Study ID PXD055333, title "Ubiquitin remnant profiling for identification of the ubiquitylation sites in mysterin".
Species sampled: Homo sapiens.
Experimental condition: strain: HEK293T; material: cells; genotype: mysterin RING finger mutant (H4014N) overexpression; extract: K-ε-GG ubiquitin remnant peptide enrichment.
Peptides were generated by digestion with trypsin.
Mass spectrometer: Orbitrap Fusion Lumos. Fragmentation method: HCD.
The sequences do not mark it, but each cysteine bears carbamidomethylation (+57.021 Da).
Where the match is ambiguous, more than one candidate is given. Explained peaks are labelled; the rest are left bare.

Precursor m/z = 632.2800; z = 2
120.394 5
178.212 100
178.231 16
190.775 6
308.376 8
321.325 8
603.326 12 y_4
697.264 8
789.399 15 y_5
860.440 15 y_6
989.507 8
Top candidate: DCQAWK[GG]DAR (prob. 0.90)
Mods: a diglycine remnant of ubiquitin on K6
Precursor mass error: -0.6 ppm
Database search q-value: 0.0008
Taxon: Homo sapiens
Neutral mass: 1262.545 Da
Order taken from the database: D1-Q3, K6-R9